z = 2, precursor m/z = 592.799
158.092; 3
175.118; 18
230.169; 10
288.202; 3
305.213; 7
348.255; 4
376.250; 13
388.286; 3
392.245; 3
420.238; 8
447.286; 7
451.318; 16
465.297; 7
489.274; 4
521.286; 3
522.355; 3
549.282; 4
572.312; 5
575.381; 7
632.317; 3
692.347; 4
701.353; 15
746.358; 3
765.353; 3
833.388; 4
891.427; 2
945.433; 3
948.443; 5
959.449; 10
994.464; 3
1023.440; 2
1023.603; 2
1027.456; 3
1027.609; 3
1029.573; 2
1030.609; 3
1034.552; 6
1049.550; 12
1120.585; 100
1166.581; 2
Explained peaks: y1 = 175.12, y2 = 288.20, y4 = 489.27, y6 = 765.35, b1 = 420.24, b2 = 549.28, y1-NH3 = 158.09, y5-CH4SO = 572.31, y6-CH4SO = 701.35, b3-CH4SO = 632.32, b4-CH4SO = 746.36, b5-CH4SO = 833.39, a1 = 392.25, a2 = 521.29, tag ion = 305.21
What it could be:
1) (tmtpro)-DEM(ox)NSLR: very strong
PTMs: a TMTpro tag on the N-terminus and oxidation on M3; Molecular formula: C41[13C]7H82N12[15N]2O18S; From protein: Choline/ethanolamine kinase (Chkb, O55229); Location: 220-226; Taxon: Mus musculus; Neutral mass: 1183.583 Da

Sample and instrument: Organism of origin: Mus musculus. Conditions of this sample: strain: C57BL/6J; genotype: wild type; mixed in run: ages 6, 15, 24 and 30 months. Proteolytic enzyme: trypsin. The spectra were recorded on Orbitrap Fusion Lumos.